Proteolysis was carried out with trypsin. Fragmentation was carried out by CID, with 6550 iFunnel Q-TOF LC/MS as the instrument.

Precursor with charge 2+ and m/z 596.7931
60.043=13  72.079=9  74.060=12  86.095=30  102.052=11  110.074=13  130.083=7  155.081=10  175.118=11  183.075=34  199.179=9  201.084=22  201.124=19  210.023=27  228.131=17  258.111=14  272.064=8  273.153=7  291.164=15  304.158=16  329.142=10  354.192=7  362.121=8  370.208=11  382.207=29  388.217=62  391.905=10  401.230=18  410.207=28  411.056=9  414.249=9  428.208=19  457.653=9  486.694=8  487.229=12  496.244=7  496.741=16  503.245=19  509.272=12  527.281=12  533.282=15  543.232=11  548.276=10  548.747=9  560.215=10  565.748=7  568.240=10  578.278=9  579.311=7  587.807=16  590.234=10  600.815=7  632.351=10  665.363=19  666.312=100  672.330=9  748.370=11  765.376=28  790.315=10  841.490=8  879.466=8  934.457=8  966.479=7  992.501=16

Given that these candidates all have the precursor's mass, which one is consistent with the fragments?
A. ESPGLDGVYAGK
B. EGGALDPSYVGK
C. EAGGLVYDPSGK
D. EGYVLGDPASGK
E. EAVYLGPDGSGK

The answer is C. b and y ion matches: 1 for A, 3 for B, 10 for C, 1 for D and 3 for E.

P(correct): 99%
Identified fragments: [(60.043, "immonium S"), (72.079, "immonium V"), (86.095, "immonium L/I"), (183.075, "b2-H2O"), (201.084, "b2"), (228.131, "internal GGL"), (258.111, "b3"), (273.153, "y3-H2O"), (291.164, "y3"), (370.208, "y4-H2O"), (388.217, "y4"), (410.207, "b5-H2O"), (428.208, "b5"), (503.245, "y5"), (509.272, "b6-H2O"), (527.281, "b6"), (666.312, "y6"), (672.330, "b7-H2O"), (765.376, "y7"), (992.501, "y10")]